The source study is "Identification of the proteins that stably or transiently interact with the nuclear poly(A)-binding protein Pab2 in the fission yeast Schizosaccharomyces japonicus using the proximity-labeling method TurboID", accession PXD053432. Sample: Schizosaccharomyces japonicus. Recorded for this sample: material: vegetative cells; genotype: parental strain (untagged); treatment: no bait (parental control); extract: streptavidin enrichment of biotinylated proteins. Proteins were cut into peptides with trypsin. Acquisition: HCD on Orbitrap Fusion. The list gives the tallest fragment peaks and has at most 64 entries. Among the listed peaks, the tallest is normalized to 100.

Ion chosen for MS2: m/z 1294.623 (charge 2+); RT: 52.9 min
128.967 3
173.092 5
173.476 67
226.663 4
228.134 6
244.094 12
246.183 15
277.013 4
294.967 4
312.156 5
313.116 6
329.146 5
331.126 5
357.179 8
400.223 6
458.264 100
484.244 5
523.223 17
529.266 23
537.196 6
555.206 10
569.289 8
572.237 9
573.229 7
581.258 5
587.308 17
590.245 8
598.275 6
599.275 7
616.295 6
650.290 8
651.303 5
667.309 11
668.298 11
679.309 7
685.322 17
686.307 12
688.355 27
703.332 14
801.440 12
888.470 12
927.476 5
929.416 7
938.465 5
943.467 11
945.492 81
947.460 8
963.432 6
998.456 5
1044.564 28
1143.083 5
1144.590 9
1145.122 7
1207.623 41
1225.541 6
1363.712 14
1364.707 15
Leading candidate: TAINESSPYFDGVYVGSLTEPDVK 0.99
From protein: Pyruvate decarboxylase (SJAG_02734, B6K115)
Protein positions: 254-277
Protein's organism: Schizosaccharomyces japonicus
Stretches of unproven order: T1-A2, I3-N4, P8-Y9, F10-D11, G12-V13, P21-D22, V23-K24
Labelled peaks:
128.967 3 ?
173.092 5 b2
173.476 67 ?
226.663 4 ?
228.134 6 internal IN
244.094 12 internal NE
246.183 15 y2
277.013 4 ?
294.967 4 ?
312.156 5 internal PDV
313.116 6 internal NES-H2O
329.146 5 ?
331.126 5 internal NES
357.179 8 internal INE
400.223 6 b4
458.264 100 y4
484.244 5 ?
523.223 17 internal PYFD
529.266 23 b5
537.196 6 ?
555.206 10 ?
569.289 8 y5-H2O
572.237 9 ?
573.229 7 ?
581.258 5 ?
587.308 17 y5
590.245 8 ?
598.275 6 ?
599.275 7 b6-NH3
616.295 6 b6
650.290 8 ?
651.303 5 ?
667.309 11 ?
668.298 11 ?
679.309 7 internal PYFDGV
685.322 17 b7-H2O
686.307 12 b7-NH3
688.355 27 y6
703.332 14 b7
801.440 12 y7
888.470 12 y8
927.476 5 y9-H2O
929.416 7 ?
938.465 5 ?
943.467 11 y17++
945.492 81 y9
947.460 8 ?
963.432 6 b9
998.456 5 ?
1044.564 28 y10
1143.083 5 ?
1144.590 9 ?
1145.122 7 ?
1207.623 41 y11
1225.541 6 b11
1363.712 14 y13
1364.707 15 y13 isotope